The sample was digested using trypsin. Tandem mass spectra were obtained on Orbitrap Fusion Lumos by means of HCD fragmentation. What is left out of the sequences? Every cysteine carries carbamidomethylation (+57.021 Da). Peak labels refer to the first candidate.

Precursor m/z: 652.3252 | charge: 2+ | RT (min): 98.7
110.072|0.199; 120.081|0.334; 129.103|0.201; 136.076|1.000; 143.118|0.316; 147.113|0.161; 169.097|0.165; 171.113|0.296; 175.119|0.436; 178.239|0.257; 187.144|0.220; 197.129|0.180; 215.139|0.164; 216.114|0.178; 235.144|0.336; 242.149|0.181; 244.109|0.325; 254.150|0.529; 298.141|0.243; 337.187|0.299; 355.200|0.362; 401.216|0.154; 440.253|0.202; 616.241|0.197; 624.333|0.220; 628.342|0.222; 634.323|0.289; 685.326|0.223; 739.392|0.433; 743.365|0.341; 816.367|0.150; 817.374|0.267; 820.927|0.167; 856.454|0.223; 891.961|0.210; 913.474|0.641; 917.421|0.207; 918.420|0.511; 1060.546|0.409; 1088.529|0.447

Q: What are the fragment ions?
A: immonium F (120.081), y1 (175.119), a2 (216.114), b2 (244.109), y3 (401.216), y5 (628.342), y6 (743.365), y7 (856.454), y8 (913.474), y9 (1060.546)

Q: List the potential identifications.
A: GWFGLDINPER - 99%

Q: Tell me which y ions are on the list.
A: y1, y3, y5, y6, y7, y8 and y9.

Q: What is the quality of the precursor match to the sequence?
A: A theoretical m/z of 652.3251 puts the error at +0.1 ppm.

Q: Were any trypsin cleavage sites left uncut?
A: No site was missed.

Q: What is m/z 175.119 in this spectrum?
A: The peak at m/z 175.119 belongs to y1, i.e. the last residue (R), charge 1+.